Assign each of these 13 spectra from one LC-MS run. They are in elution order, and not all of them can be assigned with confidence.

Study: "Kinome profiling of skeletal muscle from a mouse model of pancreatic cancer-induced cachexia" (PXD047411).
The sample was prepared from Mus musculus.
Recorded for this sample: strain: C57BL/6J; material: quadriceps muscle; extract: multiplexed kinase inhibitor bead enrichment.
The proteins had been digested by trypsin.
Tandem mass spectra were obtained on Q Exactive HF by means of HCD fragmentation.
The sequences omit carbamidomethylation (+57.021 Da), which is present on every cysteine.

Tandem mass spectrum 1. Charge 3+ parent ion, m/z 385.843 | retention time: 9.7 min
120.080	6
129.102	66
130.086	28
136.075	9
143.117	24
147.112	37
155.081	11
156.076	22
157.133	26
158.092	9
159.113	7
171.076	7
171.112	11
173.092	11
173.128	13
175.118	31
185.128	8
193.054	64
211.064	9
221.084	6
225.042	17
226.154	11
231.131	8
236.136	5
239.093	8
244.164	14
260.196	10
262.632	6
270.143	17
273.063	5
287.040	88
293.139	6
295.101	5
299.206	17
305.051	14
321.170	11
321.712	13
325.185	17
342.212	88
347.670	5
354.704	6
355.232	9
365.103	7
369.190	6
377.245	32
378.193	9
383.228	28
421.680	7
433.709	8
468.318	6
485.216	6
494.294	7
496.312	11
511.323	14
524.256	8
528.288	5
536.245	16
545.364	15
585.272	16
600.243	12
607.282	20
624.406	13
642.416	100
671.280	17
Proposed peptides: {"ALESCAHPDR": 0.45, "something else": 0.55}
Precursor neutral mass: 1154.507 Da
Labelled peaks: 157.133 [a2], 158.092 [y1-NH3], 175.118 [y1], 185.128 [b2], 262.632 [y4^2], 369.190 [y3-H2O], 421.680 [y7^2], 524.256 [y4]

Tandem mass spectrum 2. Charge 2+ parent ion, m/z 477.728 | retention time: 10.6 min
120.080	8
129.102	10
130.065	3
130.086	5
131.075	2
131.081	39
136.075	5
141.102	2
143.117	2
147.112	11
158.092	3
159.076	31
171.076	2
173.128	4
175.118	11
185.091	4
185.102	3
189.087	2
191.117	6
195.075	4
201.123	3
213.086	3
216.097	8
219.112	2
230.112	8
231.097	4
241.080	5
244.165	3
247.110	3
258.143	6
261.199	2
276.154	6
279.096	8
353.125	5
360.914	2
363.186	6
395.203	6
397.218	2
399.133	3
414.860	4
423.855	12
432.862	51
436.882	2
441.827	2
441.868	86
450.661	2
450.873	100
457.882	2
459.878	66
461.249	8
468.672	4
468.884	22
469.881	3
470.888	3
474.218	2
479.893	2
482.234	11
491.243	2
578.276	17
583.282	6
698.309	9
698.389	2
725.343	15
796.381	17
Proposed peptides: {"SAAFSQSEK": 0.99}
Chemical formula: C40H63N11O16
Monoisotopic mass: 953.4454 Da
Source protein: Serine/threonine-protein kinase Nek9 (Nek9, Q8K1R7)
Precursor neutral mass: 953.441 Da
Labelled peaks: 120.080 [F immonium], 129.102 [y1-H2O], 130.086 [y1-NH3], 131.081 [a2], 147.112 [y1], 159.076 [b2], 230.112 [b3], 258.143 [y2-H2O], 276.154 [y2], 363.186 [y3], 474.218 [y4-NH3], 491.243 [y4], 578.276 [y5], 725.343 [y6], 796.381 [y7]

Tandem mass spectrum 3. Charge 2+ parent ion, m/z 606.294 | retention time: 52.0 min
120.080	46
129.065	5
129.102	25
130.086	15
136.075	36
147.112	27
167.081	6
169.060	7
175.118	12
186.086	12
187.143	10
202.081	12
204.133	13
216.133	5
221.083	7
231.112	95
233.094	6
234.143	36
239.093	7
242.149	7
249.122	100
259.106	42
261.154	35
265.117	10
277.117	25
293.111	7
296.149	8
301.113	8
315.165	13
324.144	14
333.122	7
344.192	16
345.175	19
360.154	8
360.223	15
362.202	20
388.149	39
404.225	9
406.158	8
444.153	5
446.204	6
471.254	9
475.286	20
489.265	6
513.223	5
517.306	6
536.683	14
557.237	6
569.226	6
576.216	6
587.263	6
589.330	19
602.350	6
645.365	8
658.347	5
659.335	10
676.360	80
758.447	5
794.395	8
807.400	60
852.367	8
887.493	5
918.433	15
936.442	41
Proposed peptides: {"GQDVSVLEVGGK and an aluminium ion in place of three protons (+23.958 Da), position not fixed by the fragments": 0.40, "something else": 0.60}
Precursor neutral mass: 1210.573 Da
Labelled peaks: 129.102 [y1-H2O], 130.086 [y1-NH3], 147.112 [y1], 169.060 [b2-NH3], 186.086 [b2], 204.133 [y2], 261.154 [y3], 301.113 [b3], 360.223 [y4], 513.223 [y5], 794.395 [y8-H2O], 852.367 [b8]

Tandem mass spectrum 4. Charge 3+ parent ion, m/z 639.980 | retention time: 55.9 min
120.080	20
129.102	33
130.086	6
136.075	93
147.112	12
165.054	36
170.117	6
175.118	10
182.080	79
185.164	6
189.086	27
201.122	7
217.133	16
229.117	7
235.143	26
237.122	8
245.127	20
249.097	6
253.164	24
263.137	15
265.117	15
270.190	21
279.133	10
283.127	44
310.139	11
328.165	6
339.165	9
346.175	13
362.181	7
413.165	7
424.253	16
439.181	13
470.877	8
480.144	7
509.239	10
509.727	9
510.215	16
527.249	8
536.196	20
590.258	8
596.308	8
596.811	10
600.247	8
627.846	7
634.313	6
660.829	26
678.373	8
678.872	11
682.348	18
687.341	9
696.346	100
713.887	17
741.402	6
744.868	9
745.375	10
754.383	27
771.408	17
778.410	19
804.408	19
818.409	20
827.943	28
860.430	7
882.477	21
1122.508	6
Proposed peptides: {"LRPGSGGEKPPDEAPFTY": 0.99}
Chemical formula: C86H128N22O28
Monoisotopic mass: 1916.9268 Da
Source protein: Titin (Ttn, A2ASS6)
Precursor neutral mass: 1916.918 Da
Labelled peaks: 120.080 [F immonium], 136.075 [Y immonium], 175.118 [b3-H2O^2], 182.080 [y1], 217.133 [int(PF-CO)], 245.127 [int(PF)], 253.164 [b2-NH3], 265.117 [y2-H2O], 270.190 [b2], 283.127 [y2], 310.139 [int(PPD)], 328.165 [int(PFT-H2O)], 346.175 [int(PFT)], 413.165 [int(PDEA)], 439.181 [int(PPDE)], 509.239 [y4-H2O], 510.215 [int(PPDEA)], 527.249 [y4], 596.308 [b12^2], 596.811 [b12^2 M+1], 660.829 [b13^2], 687.341 [b14-H2O^2], 696.346 [b14^2], 744.868 [b15^2], 745.375 [b15^2 M+1], 754.383 [b8], 818.409 [b16^2], 882.477 [b9]

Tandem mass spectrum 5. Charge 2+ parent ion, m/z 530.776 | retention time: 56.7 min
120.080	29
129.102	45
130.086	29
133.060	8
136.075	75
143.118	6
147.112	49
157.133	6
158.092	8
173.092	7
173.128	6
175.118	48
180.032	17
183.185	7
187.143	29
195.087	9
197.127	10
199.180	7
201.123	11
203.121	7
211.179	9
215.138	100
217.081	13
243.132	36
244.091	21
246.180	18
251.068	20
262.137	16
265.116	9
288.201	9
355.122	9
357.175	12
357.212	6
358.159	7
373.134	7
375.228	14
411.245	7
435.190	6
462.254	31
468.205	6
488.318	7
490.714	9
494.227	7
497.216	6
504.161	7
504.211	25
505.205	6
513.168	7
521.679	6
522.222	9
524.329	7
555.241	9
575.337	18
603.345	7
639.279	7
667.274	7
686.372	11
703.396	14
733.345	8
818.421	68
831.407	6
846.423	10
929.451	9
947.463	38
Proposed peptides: {"LEDQLSEVK": 0.99}
Chemical formula: C45H77N11O18
Monoisotopic mass: 1059.5448 Da
Source protein: Myosin-4 (Myh4, Q5SX39)
Precursor neutral mass: 1059.537 Da
Labelled peaks: 129.102 [y1-H2O], 130.086 [y1-NH3], 147.112 [y1], 173.128 [int(LS-CO)], 201.123 [int(LS)], 215.138 [a2], 217.081 [int(SE)], 243.132 [b2], 244.091 [int(DQ)], 246.180 [y2], 355.122 [int(EDQ-H2O)], 357.175 [int(DQL)], 357.212 [y3-H2O], 358.159 [b3], 373.134 [int(EDQ)], 462.254 [y4], 468.205 [b4-H2O], 575.337 [y5], 686.372 [y6-NH3], 703.396 [y6], 818.421 [y7], 929.451 [y8-H2O], 947.463 [y8]

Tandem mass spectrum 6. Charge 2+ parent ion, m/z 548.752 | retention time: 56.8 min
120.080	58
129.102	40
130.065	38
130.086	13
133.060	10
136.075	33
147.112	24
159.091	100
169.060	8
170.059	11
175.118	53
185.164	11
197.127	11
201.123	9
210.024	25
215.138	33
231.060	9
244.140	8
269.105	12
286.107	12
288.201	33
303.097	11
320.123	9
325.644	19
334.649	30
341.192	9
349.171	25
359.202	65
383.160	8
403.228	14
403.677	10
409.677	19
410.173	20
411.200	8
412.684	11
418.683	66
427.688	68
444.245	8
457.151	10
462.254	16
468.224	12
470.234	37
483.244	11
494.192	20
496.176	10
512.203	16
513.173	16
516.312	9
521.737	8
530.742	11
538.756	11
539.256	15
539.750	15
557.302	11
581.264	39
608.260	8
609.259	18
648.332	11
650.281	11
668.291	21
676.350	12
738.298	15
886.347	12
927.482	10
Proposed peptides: {"EIWGVEPSR + an aluminium ion in place of three protons (+23.958 Da) (site open)": 0.90}
Precursor neutral mass: 1095.489 Da
Labelled peaks: 159.091 [W immonium], 175.118 [y1], 215.138 [a2], 244.140 [y2-H2O], 325.644 [y6-H2O^2], 334.649 [y6^2], 341.192 [y3-H2O], 359.202 [y3], 411.200 [b3-H2O], 418.683 [y7-H2O^2], 427.688 [y7^2], 468.224 [b4-H2O], 494.192 [y4-H2O], 496.176 [int(WGVE(al))], 512.203 [y4], 539.750 [p-H2O^2], 650.281 [y6-H2O], 668.291 [y6], 738.298 [b6]

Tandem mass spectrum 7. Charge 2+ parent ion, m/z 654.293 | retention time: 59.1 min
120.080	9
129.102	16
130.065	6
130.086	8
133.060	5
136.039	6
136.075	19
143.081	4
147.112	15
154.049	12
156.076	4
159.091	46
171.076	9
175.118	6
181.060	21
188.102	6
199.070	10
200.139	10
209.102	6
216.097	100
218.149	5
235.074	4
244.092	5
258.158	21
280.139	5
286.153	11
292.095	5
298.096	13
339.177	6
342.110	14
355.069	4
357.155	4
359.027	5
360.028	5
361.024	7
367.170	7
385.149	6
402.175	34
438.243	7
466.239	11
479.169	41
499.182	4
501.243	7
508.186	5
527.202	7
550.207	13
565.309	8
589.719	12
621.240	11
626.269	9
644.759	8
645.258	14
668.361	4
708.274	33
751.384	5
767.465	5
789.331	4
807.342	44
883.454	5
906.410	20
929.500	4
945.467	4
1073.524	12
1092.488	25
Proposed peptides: {"SM(ox)GANYSSYLAK": 0.70, "something else": 0.30}
Precursor neutral mass: 1306.571 Da
Labelled peaks: 129.102 [y1-H2O], 130.086 [y1-NH3], 136.075 [Y immonium], 147.112 [y1], 171.076 [b2-CH4SO], 200.139 [y2-H2O], 218.149 [y2], 235.074 [b2], 292.095 [b3], 668.361 [y6], 945.467 [y8], 1073.524 [y10]

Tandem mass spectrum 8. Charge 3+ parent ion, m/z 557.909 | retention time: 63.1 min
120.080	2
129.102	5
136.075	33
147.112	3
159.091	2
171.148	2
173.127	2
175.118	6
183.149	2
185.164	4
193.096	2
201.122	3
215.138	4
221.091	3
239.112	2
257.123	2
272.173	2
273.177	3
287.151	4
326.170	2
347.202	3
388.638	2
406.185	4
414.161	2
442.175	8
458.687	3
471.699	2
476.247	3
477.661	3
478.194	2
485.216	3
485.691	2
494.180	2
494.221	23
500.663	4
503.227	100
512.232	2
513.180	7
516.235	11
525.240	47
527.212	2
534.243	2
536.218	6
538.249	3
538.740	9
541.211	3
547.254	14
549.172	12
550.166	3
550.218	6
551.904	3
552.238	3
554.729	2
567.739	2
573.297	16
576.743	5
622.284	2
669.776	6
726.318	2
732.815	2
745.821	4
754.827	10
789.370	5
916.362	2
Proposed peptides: {"YGIGEPLDSEPETAR with a calcium ion in place of two protons (+37.947 Da); the site is not settled": 0.90}
Source protein: Titin (Ttn, A2ASS6)
Precursor neutral mass: 1670.705 Da
Labelled peaks: 136.075 [Y immonium], 175.118 [y1], 193.096 [a2], 221.091 [b2], 287.151 [y5^2], 347.202 [y3], 476.247 [y4], 551.904 [p-H2O^3], 552.238 [p-NH3^3], 567.739 [y10-H2O^2], 573.297 [y5], 576.743 [y10^2], 669.776 [y12^2], 726.318 [y13^2], 745.821 [y14-H2O^2], 754.827 [y14^2], 789.370 [y7]

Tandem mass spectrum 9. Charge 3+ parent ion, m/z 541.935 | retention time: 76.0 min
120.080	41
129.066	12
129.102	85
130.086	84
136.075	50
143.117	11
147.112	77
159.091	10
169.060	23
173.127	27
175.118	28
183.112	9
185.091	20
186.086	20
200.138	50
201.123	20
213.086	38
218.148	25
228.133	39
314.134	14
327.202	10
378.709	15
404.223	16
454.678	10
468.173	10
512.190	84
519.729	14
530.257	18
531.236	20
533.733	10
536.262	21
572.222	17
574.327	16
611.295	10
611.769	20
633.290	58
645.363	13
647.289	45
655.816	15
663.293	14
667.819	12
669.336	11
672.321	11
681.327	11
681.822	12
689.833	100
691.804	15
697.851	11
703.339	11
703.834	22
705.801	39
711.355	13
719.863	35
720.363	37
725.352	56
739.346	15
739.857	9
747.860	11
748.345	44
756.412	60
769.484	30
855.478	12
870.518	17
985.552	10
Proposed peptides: {"GQTVEQVTNAVGALAK with a calcium ion in place of two protons (+37.947 Da); the site is not settled": 0.40, "something else": 0.60}
Precursor neutral mass: 1622.783 Da
Labelled peaks: 129.102 [y1-H2O], 130.086 [y1-NH3], 147.112 [y1], 169.060 [b2-NH3], 186.086 [b2], 200.138 [y2-H2O], 201.123 [y2-NH3], 218.148 [y2], 536.262 [p-NH3^3], 611.295 [y12-NH3^2], 669.336 [y13^2], 711.355 [y14-NH3^2], 719.863 [y14^2], 720.363 [y14^2 M+1]

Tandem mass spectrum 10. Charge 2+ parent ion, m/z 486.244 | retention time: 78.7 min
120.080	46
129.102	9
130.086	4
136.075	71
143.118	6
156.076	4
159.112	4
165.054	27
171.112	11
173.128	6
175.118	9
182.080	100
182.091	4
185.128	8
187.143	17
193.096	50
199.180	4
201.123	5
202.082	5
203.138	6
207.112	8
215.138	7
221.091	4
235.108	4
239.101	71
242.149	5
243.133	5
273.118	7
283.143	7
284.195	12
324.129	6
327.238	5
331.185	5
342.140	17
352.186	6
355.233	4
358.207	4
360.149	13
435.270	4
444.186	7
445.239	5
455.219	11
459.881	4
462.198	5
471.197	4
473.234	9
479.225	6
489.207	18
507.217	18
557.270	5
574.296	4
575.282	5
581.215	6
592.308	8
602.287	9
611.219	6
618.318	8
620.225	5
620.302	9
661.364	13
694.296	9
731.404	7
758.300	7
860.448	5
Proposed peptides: {"FSGGSAIIGY": 0.99}
Chemical formula: C45H66N10O14
Monoisotopic mass: 970.4760 Da
Source protein: Myomesin 2 (Myom2, Q14BI5)
Precursor neutral mass: 970.473 Da
Labelled peaks: 120.080 [F immonium], 136.075 [Y immonium], 143.118 [int(IG-CO)], 171.112 [int(IG)], 182.080 [y1], 185.128 [int(AI)], 202.082 [int(SGG)], 207.112 [a2], 221.091 [y2-H2O], 235.108 [b2], 239.101 [y2], 273.118 [int(GGSA)], 284.195 [int(IIG)], 352.186 [y3], 355.233 [int(AIIG)], 479.225 [a6], 489.207 [b6-H2O], 507.217 [b6], 592.308 [a7], 602.287 [b7-H2O], 620.302 [b7]

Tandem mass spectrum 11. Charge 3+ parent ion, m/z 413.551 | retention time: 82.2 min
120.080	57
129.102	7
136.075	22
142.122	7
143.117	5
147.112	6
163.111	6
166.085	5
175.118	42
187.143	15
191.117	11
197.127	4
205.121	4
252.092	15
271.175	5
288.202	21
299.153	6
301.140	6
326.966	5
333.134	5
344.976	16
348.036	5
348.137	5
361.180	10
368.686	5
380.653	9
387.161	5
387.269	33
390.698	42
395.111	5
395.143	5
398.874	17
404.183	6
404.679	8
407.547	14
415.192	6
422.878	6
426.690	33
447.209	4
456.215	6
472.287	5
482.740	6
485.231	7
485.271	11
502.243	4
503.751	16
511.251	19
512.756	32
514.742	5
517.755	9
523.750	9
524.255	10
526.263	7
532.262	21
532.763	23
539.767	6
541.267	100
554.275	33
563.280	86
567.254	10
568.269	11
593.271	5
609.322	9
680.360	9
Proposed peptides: {"ITLSQVGDVLR plus a potassium ion in place of a proton (+37.956 Da), site not determined": 0.90}
Source protein: Myosin light chain 1/3, skeletal muscle isoform (Myl1, P05977)
Precursor neutral mass: 1237.631 Da
Labelled peaks: 175.118 [y1], 187.143 [a2], 197.127 [b2-H2O], 271.175 [y2-NH3], 288.202 [y2], 387.269 [y3], 404.183 [y7-NH3^2], 407.547 [p-H2O^3], 447.209 [y8-H2O^2], 456.215 [y8^2], 503.751 [y9-H2O^2], 512.756 [y9^2], 554.275 [y10-H2O^2], 563.280 [y10^2]

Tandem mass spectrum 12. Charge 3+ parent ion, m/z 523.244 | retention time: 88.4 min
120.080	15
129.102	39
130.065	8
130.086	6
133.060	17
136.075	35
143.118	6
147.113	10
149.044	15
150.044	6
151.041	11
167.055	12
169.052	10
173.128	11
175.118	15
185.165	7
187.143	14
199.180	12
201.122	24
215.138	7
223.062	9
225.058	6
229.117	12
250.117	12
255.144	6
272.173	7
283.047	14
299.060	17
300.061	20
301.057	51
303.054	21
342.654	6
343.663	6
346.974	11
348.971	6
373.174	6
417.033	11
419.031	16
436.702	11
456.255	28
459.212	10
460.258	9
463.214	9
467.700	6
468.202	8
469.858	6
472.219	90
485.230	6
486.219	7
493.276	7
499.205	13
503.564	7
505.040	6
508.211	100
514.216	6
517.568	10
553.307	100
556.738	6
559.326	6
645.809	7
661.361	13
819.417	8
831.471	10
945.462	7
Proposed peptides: {"NYVVLSWDPPSPR with a calcium ion in place of two protons (+37.947 Da) (unlocalised)": 0.40, "something else": 0.60}
Precursor neutral mass: 1566.710 Da
Labelled peaks: 136.075 [Y immonium], 175.118 [y1], 250.117 [a2], 255.144 [y2-NH3], 272.173 [y2], 456.255 [y4], 485.230 [y12^3], 517.568 [p-NH3^3], 553.307 [y5], 645.809 [y11^2]

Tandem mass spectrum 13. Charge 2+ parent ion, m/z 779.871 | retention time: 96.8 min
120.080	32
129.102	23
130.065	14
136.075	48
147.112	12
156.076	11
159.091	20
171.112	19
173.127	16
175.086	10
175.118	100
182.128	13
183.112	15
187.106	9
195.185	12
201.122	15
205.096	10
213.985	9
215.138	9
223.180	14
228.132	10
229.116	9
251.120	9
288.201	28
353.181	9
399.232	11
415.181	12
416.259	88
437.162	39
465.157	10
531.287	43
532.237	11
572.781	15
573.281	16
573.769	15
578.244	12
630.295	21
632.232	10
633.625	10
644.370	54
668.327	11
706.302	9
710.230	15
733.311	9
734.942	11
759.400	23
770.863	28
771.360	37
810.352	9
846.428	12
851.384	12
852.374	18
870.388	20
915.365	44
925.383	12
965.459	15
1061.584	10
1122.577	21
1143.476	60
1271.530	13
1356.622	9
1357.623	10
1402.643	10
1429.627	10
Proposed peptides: {"IGEDYISDLDQLR and a sodium ion in place of a proton (+21.982 Da), position not fixed by the fragments": 0.90}
Source protein: Glycogen phosphorylase, muscle form (Pygm, Q9WUB3)
Precursor neutral mass: 1557.727 Da
Labelled peaks: 136.075 [Y immonium], 171.112 [b2], 173.127 [int(IS-CO)], 175.118 [y1], 183.112 [int(IS-H2O)], 201.122 [int(IS)], 229.116 [int(DL)], 288.201 [y2], 399.232 [y3-NH3], 416.259 [y3], 437.162 [b4], 531.287 [y4], 630.295 [y10^2], 644.370 [y5], 759.400 [y6], 770.863 [p-H2O^2], 771.360 [p-NH3^2], 846.428 [y7], 915.365 [b8], 1122.577 [y9], 1143.476 [b10], 1271.530 [b11]